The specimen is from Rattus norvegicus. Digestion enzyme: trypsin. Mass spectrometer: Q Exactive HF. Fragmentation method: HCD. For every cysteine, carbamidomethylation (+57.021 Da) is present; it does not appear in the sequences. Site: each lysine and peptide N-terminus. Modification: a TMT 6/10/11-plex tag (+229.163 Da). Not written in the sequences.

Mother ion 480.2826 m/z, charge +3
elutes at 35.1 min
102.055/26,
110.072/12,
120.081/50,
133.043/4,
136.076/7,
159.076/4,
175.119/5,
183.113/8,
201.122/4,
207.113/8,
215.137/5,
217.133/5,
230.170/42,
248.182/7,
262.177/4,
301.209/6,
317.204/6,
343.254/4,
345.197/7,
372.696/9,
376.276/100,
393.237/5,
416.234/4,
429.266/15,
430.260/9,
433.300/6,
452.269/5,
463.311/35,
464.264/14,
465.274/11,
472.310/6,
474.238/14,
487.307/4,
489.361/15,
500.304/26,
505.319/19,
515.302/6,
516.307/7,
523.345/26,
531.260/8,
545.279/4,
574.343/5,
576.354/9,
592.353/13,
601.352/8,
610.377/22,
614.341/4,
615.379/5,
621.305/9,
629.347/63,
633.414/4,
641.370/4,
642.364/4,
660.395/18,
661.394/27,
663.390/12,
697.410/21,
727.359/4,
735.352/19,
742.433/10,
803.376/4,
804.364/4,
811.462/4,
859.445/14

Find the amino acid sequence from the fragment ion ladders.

Neutral mass 1437.826 Da (precursor m/z 480.2826, 3+).

The y series goes from the C-terminus, and its starting value is water plus a proton (19.018):
y1 376.276: +357.258 = K(+229.16)
y2 523.345: +147.069 = F
y3 610.377: +87.032 = S
y4 697.410: +87.033 = S
Intact peptide (MH+) less the final y ion: 741.42 = a gap (residues unknown)

For the b series, read from the N-terminus and start from a proton (1.007):
b1 301.209: +300.202 = A with the terminal +229.16
b2 429.266: +128.057 = Q
b3 500.304: +71.038 = A
b4 629.347: +129.043 = E
b5 742.433: +113.086 = L/I

The spectrum is assigned to AQAELSSFK, calculated mass 1437.823 Da. Telling L from I takes more than these masses.

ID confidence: 99%
Annotation: 102.055 [immonium E], 120.081 [immonium F], 183.113 [int LS-H2O], 201.122 [int LS], 230.170 [tag ion], 262.177 [y2^2], 301.209 [b1], 376.276 [y1], 429.266 [b2], 472.310 [a3], 500.304 [b3], 523.345 [y2], 601.352 [a4], 610.377 [y3], 629.347 [b4], 697.410 [y4], 742.433 [b5]